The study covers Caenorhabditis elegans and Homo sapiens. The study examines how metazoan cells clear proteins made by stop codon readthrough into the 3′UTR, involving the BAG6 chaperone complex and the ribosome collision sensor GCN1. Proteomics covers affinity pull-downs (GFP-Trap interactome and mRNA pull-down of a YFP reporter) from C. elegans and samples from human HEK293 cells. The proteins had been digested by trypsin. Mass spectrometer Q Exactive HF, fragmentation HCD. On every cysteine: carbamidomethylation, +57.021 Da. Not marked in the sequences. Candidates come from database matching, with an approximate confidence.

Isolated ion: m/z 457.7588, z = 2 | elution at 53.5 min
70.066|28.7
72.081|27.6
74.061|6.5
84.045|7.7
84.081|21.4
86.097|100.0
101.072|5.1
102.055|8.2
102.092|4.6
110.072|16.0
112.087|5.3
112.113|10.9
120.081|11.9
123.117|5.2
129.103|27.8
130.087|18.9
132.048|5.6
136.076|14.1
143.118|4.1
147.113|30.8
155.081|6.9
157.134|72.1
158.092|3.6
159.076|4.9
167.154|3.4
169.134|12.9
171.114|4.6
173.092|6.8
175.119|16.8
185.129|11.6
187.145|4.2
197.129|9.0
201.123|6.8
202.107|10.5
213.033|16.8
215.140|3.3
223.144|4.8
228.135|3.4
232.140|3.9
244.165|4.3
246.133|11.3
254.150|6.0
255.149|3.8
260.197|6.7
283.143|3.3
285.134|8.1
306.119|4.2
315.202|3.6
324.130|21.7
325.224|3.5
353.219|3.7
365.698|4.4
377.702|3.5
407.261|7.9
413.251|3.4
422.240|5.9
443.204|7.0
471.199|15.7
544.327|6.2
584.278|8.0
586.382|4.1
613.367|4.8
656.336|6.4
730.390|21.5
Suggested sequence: ALGEHFLK 99%
Modified residues: none | Chemical formula: C43H67N11O11 | Monoisotopic mass: 913.5022 Da | Error: +1.0 ppm | Matched intensity: 58% | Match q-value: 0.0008 | Protein match: KRR1 small subunit processome component (krr-1, O16311) | Residues: 87-94 | Neutral mass: 913.503 Da | Stretches of unproven order: G3-E4, H5-F6
Matched peaks:
m/z 86.097: immonium L/I
m/z 157.134: a2
m/z 147.113: y1
m/z 129.103: y1-H2O
m/z 324.130: int GEH
m/z 730.390: y6
m/z 84.081: immonium K-NH3
m/z 130.087: y1-NH3
m/z 110.072: immonium H
m/z 471.199: int GEHF
m/z 120.081: immonium F
m/z 185.129: b2
m/z 102.055: immonium E
m/z 285.134: int HF
m/z 84.045: immonium E-H2O
m/z 260.197: y2
m/z 656.336: y5-NH3
m/z 544.327: y4
m/z 422.240: y7++
m/z 171.114: int LG
m/z 365.698: y6++
m/z 306.119: int GEH-H2O
m/z 143.118: int LG-CO